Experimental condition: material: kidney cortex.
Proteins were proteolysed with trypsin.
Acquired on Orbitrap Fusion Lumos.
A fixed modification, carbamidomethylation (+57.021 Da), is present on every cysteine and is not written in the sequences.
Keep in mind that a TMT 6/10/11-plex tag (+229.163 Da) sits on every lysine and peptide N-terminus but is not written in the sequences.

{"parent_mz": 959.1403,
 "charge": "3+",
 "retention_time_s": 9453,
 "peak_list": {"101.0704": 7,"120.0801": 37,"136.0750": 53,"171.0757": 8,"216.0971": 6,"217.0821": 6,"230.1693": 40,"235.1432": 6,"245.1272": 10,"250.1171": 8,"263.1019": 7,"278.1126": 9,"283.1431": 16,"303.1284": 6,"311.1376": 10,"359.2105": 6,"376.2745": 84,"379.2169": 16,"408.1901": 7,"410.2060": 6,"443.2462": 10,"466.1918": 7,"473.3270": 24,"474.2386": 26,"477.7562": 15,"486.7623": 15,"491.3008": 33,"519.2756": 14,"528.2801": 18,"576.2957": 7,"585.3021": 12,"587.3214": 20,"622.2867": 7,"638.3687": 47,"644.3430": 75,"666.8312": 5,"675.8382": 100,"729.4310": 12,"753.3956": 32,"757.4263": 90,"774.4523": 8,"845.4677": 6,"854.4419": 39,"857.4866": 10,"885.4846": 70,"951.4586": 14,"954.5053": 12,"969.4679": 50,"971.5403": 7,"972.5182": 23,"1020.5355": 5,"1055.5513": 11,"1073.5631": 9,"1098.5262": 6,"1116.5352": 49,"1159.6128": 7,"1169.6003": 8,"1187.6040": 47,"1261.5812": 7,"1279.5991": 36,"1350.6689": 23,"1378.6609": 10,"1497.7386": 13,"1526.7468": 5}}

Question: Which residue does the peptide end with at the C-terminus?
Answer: K (lysine).

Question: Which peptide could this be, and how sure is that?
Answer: EDLGLQSTNYFVYFDTDFDK, probability 0.99

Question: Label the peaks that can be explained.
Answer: 101.0704: imm. Q | 120.0801: imm. F | 136.0750: imm. Y | 216.0971: int(QS) | 217.0821: int(DT) | 230.1693: cleaved tag | 250.1171: int(NY-CO) | 263.1019: int(FD) | 278.1126: int(NY) | 283.1431: int(YF-CO) | 303.1284: int(STN) | 311.1376: int(YF) | 359.2105: b1 | 376.2745: y1 | 410.2060: int(YFV) | 466.1918: int(STNY) | 474.2386: b2 | 491.3008: y2 | 587.3214: b3 | 638.3687: y3 | 644.3430: b4 | 729.4310: a5 | 753.3956: y4 | 757.4263: b5 | 854.4419: y5 | 857.4866: a6 | 885.4846: b6 | 951.4586: y6-H2O | 954.5053: b7-H2O | 969.4679: y6 | 972.5182: b7 | 1055.5513: b8-H2O | 1073.5631: b8 | 1098.5262: y7-H2O | 1116.5352: y7 | 1159.6128: a9 | 1169.6003: b9-H2O | 1187.6040: b9 | 1261.5812: y8-H2O | 1279.5991: y8 | 1350.6689: b10 | 1378.6609: y9 | 1497.7386: b11

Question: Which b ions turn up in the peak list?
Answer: b1, b2, b3, b4, b5, b6, b7, b8, b9, b10 and b11.

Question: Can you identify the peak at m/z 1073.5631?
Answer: Ion b8 is the peak at m/z 1073.5631: the first 8 residues (EDLGLQST), charge 1+.

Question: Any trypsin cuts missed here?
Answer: None.

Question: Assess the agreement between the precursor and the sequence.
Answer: Theory gives m/z 959.1408; the error is then -0.5 ppm.